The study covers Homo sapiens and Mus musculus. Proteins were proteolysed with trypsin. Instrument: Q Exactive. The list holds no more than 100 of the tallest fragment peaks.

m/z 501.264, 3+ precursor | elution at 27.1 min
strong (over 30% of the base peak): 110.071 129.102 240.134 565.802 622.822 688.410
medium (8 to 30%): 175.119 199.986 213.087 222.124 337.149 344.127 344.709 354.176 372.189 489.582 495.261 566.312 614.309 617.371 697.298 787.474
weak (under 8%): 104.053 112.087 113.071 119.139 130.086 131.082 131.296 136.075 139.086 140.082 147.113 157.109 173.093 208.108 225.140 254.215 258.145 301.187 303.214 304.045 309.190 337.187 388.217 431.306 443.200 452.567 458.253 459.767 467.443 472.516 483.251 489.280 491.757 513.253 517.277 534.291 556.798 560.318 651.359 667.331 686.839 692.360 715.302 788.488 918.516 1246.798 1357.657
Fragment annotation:
y1 +K: 147.11
y2 +R: 303.21
y3 +K: 431.31
y5 +GE: 617.37
y5++: 309.19
y6 +A: 688.41
y6++: 344.71
y7 +V: 787.47
y8 +M: 918.52
y8++: 459.77
y9++ +D: 517.28
y10++ +P: 565.80
y11++ +N: 622.82
y12+++ +K: 458.25
b2 +EK: 258.15
b3 +N: 372.19
b6 +PDM: 715.30
y1-H2O: 129.10
y1-NH3: 130.09
y10-H2O++: 556.80
y11-NH3++: 614.31
b2-H2O: 240.13
b3-H2O: 354.18
b6-H2O: 697.30
p-H2O+++: 495.26
int PD: 213.09
int PDM: 344.13
immonium M: 104.05
immonium R-NH3: 112.09
Top hit: EKNPDMVAGEKRK
Conf.: high, 99%
PTMs: none
Formula: C62H108N20O21S
Calculated monoisotopic mass: 1500.7719 Da
Intensity explained: 65%
Bonds covered: 11 of 12
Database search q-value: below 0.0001
Stretches of unproven order: G9-E10